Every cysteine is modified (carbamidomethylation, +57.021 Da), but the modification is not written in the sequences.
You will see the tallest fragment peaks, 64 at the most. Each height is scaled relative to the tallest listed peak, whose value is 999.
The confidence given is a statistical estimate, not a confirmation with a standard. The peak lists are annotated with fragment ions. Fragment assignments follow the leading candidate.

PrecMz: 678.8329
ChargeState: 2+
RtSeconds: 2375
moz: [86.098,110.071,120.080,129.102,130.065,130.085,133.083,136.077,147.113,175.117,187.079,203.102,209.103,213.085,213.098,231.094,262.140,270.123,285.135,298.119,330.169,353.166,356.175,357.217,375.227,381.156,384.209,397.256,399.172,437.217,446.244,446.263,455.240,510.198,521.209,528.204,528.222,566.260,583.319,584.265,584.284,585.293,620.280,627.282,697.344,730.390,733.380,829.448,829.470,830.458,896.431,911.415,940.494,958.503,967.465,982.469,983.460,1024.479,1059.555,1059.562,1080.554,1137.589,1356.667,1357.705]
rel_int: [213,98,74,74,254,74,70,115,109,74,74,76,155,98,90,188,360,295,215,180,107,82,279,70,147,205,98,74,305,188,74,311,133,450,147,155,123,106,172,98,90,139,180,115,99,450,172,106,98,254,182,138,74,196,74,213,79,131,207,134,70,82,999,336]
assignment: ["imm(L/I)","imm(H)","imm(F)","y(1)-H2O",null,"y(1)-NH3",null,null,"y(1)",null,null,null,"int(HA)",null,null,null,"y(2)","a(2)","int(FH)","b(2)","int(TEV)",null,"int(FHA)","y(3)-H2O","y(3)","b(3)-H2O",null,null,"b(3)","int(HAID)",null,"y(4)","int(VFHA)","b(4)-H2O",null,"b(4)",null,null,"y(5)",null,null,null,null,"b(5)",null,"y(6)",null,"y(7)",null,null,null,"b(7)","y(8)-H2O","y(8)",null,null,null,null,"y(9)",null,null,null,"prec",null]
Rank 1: (-17.03)-QWTEVFHAIDK
Confidence: 0.99
Calculated monoisotopic mass: 1355.6510 Da; Mass error: +0.2 ppm; Bonds covered: 9 of 10; Observed mass: 1355.651 Da; Order not fixed by the main ion series: Q1-W2

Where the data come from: Sample source (organism): Schistosoma haematobium. Sample details: run type: fraction series; strain: Egyptian strain; extract: OFFGEL fraction, trypsin digest; fraction: 8. Proteins were subjected to digestion with trypsin. Acquired on TripleTOF 5600.